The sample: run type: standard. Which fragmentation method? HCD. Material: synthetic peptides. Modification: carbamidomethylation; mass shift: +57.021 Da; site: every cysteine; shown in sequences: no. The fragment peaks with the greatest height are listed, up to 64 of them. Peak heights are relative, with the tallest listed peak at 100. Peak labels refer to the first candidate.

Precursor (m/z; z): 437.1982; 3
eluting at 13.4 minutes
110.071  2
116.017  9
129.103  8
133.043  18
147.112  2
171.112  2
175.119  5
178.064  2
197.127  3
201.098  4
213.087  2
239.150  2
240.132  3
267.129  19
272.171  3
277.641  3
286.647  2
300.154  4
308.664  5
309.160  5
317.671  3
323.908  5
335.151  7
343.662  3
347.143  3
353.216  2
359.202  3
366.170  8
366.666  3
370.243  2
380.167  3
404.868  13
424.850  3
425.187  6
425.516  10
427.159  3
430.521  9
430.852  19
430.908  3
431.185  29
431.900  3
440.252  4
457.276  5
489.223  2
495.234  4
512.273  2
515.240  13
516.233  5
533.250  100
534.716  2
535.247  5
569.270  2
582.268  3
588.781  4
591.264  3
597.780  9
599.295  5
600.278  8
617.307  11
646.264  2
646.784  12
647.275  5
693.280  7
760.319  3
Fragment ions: 175.12 [y(1)], 335.15 [y(2)], 533.25 [y(4)], 267.13 [y(4)^2], 693.28 [y(5)], 347.14 [y(5)^2], 427.16 [y(6)^2], 591.26 [y(9)^2], 370.24 [b(3)], 457.28 [b(4)], 617.31 [b(5)], 309.16 [b(5)^2], 515.24 [y(4)-H2O], 239.15 [b(2)-H2O], 240.13 [b(2)-NH3], 353.22 [b(3)-NH3], 440.25 [b(4)-NH3], 599.30 [b(5)-H2O], 600.28 [b(5)-NH3], 300.15 [b(5)-H2O^2], 380.17 [b(6)-H2O^2], 133.04 [immonium C(cam)]
Peptide: QKLSCCPTCR
Chance of being right: 99%
Close rivals: none close
Modifications: only the fixed ones; Theoretical neutral mass: 1308.5737 Da; Share of listed intensity explained: 50%; Cleavages seen: 7 of 9; Residues the ladder does not order: K2-L3, P7-T8